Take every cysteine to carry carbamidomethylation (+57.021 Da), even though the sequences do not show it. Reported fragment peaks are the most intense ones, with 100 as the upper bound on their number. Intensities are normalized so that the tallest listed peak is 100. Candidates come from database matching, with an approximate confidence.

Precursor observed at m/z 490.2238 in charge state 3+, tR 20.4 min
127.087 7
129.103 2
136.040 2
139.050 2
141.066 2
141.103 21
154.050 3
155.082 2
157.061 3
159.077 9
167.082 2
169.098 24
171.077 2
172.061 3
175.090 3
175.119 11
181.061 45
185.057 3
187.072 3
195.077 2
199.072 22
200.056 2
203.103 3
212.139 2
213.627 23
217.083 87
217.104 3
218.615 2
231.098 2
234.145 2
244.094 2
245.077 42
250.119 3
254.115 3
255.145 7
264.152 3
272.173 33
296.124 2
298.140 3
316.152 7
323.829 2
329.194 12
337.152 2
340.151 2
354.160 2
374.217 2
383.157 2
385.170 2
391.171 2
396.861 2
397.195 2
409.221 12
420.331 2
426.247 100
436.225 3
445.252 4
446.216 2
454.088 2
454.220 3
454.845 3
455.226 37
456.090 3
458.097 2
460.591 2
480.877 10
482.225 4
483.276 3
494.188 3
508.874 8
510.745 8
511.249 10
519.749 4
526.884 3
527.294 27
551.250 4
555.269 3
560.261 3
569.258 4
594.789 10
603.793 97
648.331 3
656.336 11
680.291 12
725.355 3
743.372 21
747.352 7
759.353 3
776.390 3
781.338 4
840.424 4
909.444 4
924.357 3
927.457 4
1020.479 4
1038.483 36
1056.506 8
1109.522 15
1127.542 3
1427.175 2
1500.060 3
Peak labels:
175.12  y1 +R
272.17  y2 +P
329.19  y3 +G
426.25  y4 +P
213.63  y4++
527.29  y5 +T
264.15  y5++
656.34  y6 +E
743.37  y7 +S
840.42  y8 +P
927.46  y9 +S
1056.51  y10 +E
1127.54  y11 +A
245.08  b2 +DE
255.15  y2-NH3
409.22  y4-NH3
725.36  y7-H2O
909.44  y9-H2O
455.23  y9-H2O++
1038.48  y10-H2O
519.75  y10-H2O++
1109.52  y11-H2O
555.27  y11-H2O++
603.79  y12-H2O++
924.36  b9-H2O
217.08  a2
127.09  internal PG-CO
141.10  internal PA-CO
155.08  internal PG
169.10  internal PA
203.10  internal ET-CO
231.10  internal ET
298.14  internal EPA
385.17  internal PAES
482.23  internal PAESP
569.26  internal PAESPS
Proposed sequence: DEPAESPSETPGPR
How sure: confident
Modified residues: none; Chemical formula: C60H93N17O26; Calculated monoisotopic mass: 1467.6478 Da; Matched intensity: 71%; Bond coverage: 12 of 13; Observed mass: 1467.650 Da

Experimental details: The analysed material came from Homo sapiens. Fragmented using HCD.